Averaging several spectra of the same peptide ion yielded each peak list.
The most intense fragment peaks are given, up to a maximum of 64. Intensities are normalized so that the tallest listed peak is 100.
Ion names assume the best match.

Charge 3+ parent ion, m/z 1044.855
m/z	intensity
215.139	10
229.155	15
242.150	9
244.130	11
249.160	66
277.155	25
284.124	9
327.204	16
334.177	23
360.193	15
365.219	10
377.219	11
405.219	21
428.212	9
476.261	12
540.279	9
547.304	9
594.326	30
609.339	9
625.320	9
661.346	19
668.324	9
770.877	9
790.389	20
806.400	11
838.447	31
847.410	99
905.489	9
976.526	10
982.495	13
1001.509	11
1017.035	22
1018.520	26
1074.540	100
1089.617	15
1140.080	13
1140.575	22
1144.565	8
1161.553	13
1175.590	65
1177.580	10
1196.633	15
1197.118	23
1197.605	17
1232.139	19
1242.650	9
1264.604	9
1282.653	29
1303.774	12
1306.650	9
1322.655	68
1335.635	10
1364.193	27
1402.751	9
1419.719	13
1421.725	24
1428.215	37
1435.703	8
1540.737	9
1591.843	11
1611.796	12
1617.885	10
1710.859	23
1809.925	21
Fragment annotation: y_4 = 476.261, y_5 +A = 547.304, y_6 +N = 661.346, y_7 +E = 790.389, y_8 +G = 847.410, y_11 +GGI = 1074.540, y_12 +T = 1175.590, y_22++ = 1140.575, y_23++ +L = 1197.118, b_2 +YI = 277.155, b_3 +G = 334.177, b_4 +A = 405.219, b_14 = 1540.737, b_14++ = 770.877, b_15 +A = 1611.796, b_15++ = 806.400, b_16 +V = 1710.859, b_17 +V = 1809.925, y_28-H2O++ = 1419.719, a_2 = 249.160, a_4 = 377.219, IGA internal = 242.150, y_23++ isotope = 1197.605
Top candidate: YIGAYTALMDGRLDAVVF(+0.98)TGGIGENAAMVR
Probability correct: 0.99
Runners-up: none
Molecular formula: C138H218N36O43S2; Backbone bonds with an ion: 16 of 29; From protein: Acetate kinase (ackA, P0A6A3); Taxon: Escherichia coli; Residues the ladder does not order: Y1-I2, Y5-A7, M9-D14, G20-I22, A27-R30

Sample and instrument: The biological source of the sample is Escherichia coli. Fragmentation was carried out by HCD.